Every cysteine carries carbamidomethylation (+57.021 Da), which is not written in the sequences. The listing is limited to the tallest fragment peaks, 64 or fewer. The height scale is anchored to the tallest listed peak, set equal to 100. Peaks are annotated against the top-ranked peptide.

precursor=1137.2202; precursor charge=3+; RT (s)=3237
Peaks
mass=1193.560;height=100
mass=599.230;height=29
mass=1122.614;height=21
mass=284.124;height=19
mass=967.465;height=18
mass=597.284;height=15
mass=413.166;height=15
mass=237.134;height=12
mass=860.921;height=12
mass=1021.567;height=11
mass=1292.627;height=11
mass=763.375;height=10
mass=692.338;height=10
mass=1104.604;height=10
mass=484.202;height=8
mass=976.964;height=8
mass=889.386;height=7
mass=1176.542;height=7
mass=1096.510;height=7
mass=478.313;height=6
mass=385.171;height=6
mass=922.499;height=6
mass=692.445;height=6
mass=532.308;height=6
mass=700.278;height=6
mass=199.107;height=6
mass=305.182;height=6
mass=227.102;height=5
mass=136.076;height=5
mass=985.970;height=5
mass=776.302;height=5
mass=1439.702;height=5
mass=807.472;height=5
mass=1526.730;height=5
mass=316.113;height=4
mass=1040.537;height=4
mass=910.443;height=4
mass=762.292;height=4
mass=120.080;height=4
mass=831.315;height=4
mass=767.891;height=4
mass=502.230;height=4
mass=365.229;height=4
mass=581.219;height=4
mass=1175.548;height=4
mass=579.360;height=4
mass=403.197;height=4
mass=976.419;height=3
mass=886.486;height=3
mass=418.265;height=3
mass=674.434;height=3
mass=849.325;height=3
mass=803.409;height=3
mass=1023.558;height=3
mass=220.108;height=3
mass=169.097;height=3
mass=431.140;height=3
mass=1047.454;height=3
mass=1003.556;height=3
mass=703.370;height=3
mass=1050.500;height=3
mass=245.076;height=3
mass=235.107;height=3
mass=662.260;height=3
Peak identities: y3 at 305.18 | y4 at 418.27 | y5 at 532.31 | y6 at 692.34 | y7 at 763.38 | y8 at 910.44 | y9 at 967.47 | y10 at 1096.51 | y11 at 1193.56 | y11++ at 597.28 | y12 at 1292.63 | y13 at 1439.70 | y14 at 1526.73 | b2 at 237.13 | b3 at 365.23 | b4 at 478.31 | b5 at 579.36 | b6 at 692.45 | b7 at 807.47 | b8 at 922.50 | b9 at 1021.57 | b10 at 1122.61 | b13++ at 703.37 | b14++ at 767.89 | b15++ at 803.41 | b16++ at 860.92 | b18++ at 985.97 | y11-H2O at 1175.55 | y11-NH3 at 1176.54 | b6-H2O at 674.43 | b9-H2O at 1003.56 | b10-H2O at 1104.60 | b18-H2O++ at 976.96 | b19-H2O++ at 1050.50 | int. PA at 169.10 | int. TP at 199.11 | int. PE at 227.10 | int. SF at 235.11 | int. DE at 245.08 | int. PAD at 284.12 | int. ADE at 316.11 | int. TPAD at 385.17 | int. PADE at 413.17 | int. DEAD at 431.14 | int. PADEA at 484.20 | int. PEGFA at 502.23 | int. PADEAD at 599.23 | int. PEGFAC at 662.26 | Imm-F at 120.08 | Imm-Y at 136.08
Peptide call: VHKLTIDDVTPADEADYSFVPEGFACNLSAK (confidence 0.99)
Mods: only the fixed ones; Formula: C151H229N37O51S; Theoretical neutral mass: 3408.6184 Da; Error: +6.0 ppm; Bonds covered: 25 of 30; Protein: Myosin-binding protein C, cardiac-type (MYBPC3, Q14896); Protein positions: 598-628; Taxon: Homo sapiens; Measured neutral mass: 3408.639 Da; Residues whose order the peaks leave open: V1-H2, P11-D13, S29-K31

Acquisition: The sample is from Homo sapiens. Conditions of this sample: clinical group: histologically normal; time: fetal; material: heart; extract: basic reversed-phase peptide fractionation; method: basic reversed-phase fractionation, LTQ Orbitrap Elite; fraction: 06. Cleavage enzyme: trypsin. Fragmentation was done with HCD.